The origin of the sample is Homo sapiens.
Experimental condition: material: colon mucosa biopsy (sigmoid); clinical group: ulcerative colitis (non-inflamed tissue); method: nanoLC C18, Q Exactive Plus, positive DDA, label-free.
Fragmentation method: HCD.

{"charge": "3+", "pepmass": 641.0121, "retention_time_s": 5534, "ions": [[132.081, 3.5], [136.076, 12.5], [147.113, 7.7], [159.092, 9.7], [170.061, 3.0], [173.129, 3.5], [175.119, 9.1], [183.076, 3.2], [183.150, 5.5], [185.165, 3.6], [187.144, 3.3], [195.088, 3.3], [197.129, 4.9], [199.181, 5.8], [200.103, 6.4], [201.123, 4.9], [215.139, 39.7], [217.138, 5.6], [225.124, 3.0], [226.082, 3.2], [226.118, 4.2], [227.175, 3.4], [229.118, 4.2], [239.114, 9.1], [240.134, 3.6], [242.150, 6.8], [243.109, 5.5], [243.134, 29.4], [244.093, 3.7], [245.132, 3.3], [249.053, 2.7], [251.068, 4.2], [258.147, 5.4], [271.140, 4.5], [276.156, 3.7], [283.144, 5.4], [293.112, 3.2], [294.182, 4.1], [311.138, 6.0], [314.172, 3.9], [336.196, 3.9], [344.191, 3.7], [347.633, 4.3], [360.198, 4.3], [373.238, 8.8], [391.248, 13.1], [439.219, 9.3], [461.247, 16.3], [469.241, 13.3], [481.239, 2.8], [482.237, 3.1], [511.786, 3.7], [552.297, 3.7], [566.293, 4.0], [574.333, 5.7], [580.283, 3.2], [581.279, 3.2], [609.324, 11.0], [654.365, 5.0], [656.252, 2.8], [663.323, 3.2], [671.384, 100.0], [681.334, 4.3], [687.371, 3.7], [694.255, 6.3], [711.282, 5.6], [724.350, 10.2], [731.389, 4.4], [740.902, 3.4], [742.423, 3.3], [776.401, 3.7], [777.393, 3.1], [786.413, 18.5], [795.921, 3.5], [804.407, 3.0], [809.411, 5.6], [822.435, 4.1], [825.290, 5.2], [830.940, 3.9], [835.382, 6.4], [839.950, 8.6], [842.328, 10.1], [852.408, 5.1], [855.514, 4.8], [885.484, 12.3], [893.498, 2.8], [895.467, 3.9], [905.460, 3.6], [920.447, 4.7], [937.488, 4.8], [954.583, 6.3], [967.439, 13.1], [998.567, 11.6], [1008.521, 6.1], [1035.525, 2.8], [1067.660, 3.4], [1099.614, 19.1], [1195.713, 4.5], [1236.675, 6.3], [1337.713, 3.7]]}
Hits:
  LEAQAATHTLVDPITGQR (high, 99%)
Mods: none; Explained intensity: 48%; Bonds covered: 13 of 17; Protein match: Epiplakin (EPPK1, P58107)
Marked peaks: 175.119 (y1) | 200.103 (int. AQ) | 215.139 (a2) | 225.124 (b2-H2O) | 239.114 (int. TH) | 243.134 (b2) | 271.140 (int. AQA) | 314.172 (b3) | 336.196 (y6 2+) | 360.198 (y3) | 461.247 (y4) | 566.293 (b6-H2O) | 574.333 (y5) | 654.365 (y6-NH3) | 671.384 (y6) | 731.389 (y14-H2O 2+) | 786.413 (y7) | 795.921 (y15-NH3 2+) | 804.407 (b8-H2O) | 830.940 (y16-H2O 2+) | 839.950 (y16 2+) | 885.484 (y8) | 895.467 (y17-H2O 2+) | 905.460 (b9-H2O) | 998.567 (y9) | 1099.614 (y10) | 1236.675 (y11) | 1337.713 (y12)